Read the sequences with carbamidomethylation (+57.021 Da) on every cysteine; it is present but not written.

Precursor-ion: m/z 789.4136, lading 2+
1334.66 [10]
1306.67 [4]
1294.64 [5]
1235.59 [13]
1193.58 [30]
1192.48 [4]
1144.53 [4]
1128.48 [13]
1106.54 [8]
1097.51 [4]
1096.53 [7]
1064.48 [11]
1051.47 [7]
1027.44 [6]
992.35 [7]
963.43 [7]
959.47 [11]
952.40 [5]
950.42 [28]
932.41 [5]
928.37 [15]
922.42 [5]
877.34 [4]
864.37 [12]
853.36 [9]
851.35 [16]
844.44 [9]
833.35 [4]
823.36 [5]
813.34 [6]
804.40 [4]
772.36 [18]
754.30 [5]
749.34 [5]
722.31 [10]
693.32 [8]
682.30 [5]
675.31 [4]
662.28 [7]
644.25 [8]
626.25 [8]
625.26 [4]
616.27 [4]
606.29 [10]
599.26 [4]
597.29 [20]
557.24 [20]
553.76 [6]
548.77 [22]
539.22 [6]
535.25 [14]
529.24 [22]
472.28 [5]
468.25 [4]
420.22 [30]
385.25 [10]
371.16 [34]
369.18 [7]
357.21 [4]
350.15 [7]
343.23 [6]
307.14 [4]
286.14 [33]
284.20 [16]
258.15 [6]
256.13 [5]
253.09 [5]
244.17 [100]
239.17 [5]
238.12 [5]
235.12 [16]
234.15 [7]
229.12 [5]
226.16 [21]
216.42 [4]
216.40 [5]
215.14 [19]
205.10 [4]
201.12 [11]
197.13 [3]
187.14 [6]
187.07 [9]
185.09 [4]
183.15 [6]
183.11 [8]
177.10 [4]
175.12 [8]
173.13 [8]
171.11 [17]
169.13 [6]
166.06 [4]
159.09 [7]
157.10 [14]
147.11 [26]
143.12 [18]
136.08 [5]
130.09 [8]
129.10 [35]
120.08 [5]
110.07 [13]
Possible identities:
- GIITPHDSLGDEVPK, probability 0.99
Molecular formula: C69H112N18O24; Theoretical neutral mass: 1576.8097 Da; Precursor error: +1.9 ppm; Intensity explained: 42%; Bond coverage: 10 of 14; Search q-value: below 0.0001; Stretches of unproven order: G1-I2, S8-D11
Annotated peaks:
| m/z | ion |
|---|---|
| 110.07 | imm(H) |
| 129.10 | y1-H2O |
| 130.09 | y1-NH3 |
| 143.12 | a2 |
| 147.11 | y1 |
| 171.11 | b2 |
| 226.16 | y2-H2O |
| 244.17 | y2 |
| 258.15 | int. SLG |
| 284.20 | b3 |
| 286.14 | int. LGD |
| 343.23 | y3 |
| 350.15 | int. PHD |
| 472.28 | y4 |
| 548.77 | y10 2+ |
| 597.29 | y11 2+ |
| 844.44 | y8 |
| 959.47 | y9 |
| 1096.53 | y10 |
| 1106.54 | b11 |
| 1193.58 | y11 |
| 1235.59 | b12 |
| 1294.64 | y12 |
| 1306.67 | a13 |
| 1334.66 | b13 |

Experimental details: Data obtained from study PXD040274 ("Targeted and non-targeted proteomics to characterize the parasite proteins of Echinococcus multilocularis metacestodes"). Species of origin: Echinococcus multilocularis. Sample conditions: material: metacestode vesicle tissue; method: nanoLC C18, Q Exactive, data-dependent label-free. For digestion, trypsin was used. Peptide fragmentation: HCD.